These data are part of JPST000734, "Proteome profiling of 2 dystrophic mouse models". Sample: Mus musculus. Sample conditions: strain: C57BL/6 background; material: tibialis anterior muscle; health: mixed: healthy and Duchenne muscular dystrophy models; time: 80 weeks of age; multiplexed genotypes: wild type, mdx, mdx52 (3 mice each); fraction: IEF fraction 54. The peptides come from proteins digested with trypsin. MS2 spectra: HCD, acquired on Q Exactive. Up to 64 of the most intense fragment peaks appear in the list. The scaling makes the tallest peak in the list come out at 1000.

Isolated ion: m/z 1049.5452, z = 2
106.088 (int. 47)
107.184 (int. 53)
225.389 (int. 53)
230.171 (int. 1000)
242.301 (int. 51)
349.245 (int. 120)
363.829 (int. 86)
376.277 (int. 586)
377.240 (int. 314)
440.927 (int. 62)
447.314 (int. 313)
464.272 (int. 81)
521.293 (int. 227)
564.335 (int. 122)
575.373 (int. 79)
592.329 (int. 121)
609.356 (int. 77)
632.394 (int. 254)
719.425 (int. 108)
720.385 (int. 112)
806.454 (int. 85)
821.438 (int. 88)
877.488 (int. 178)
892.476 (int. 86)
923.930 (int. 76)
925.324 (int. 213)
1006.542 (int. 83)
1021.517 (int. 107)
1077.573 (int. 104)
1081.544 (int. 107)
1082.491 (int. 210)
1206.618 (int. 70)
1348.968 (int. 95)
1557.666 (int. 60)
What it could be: {"[TMT6plex]-FSGAQTAEAEASSGGAAK[TMT6plex]": "confident, 99%"}
PTMs: a TMT 6/10/11-plex tag on the N-terminus and a TMT 6/10/11-plex tag on K18 | Chemical formula: C83[13C]8H146N22[15N]2O32 | Intensity explained: 78% | Bond coverage: 16 of 17 | From protein: Myosin-2 (Myh2, G3UW82) | Measured neutral mass: 2097.076 Da | Specificity: one end was not made by the enzyme | Stretches of unproven order: G15-A16
Labelled peaks: 376.277 = y_1; 447.314 = y_2; 575.373 = y_4; 632.394 = y_5; 719.425 = y_6; 806.454 = y_7; 877.488 = y_8; 1006.542 = y_9; 1077.573 = y_10; 1206.618 = y_11; 377.240 = b_1; 464.272 = b_2; 521.293 = b_3; 592.329 = b_4; 720.385 = b_5; 821.438 = b_6; 892.476 = b_7; 1021.517 = b_8; 349.245 = a_1; 564.335 = a_4; 230.171 = intact tag